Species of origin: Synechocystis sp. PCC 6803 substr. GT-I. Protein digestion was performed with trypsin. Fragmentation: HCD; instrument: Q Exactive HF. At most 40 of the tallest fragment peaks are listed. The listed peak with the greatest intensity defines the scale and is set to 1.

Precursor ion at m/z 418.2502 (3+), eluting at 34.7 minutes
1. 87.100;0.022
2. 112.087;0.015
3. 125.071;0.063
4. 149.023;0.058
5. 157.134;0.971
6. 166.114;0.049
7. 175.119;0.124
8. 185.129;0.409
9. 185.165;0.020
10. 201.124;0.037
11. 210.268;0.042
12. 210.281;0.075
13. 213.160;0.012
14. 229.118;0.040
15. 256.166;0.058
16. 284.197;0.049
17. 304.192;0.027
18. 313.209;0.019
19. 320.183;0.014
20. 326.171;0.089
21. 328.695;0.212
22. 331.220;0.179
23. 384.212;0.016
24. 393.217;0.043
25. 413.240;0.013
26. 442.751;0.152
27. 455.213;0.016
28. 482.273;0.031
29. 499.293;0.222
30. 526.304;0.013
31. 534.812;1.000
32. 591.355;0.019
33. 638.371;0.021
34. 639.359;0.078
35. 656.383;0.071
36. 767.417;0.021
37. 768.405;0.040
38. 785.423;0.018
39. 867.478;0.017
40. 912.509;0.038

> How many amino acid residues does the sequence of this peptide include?
Number of residues: 11.

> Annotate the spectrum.
112.087 is Imm-R-NH3, 157.134 is a2, 166.114 is y2^2, 175.119 is y1, 185.129 is b2, 185.165 is int(LV-CO), 201.124 is int(VE-CO), 213.160 is int(LV), 229.118 is int(VE), 256.166 is b3, 284.197 is int(ALV), 313.209 is y2-H2O, 320.183 is y5-NH3^2, 326.171 is int(VEP), 328.695 is y5^2, 331.220 is y2, 384.212 is y6-H2O^2, 393.217 is y6^2, 413.240 is int(ALVE), 442.751 is y7^2, 455.213 is int(EPID), 482.273 is int(PIDR), 499.293 is y8^2, 526.304 is y9-NH3^2, 534.812 is y9^2, 591.355 is y10^2, 638.371 is y5-H2O, 639.359 is y5-NH3, 656.383 is y5, 767.417 is y6-H2O, 768.405 is y6-NH3, 785.423 is y6

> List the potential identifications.
AIALVEPIDRR, probability 99%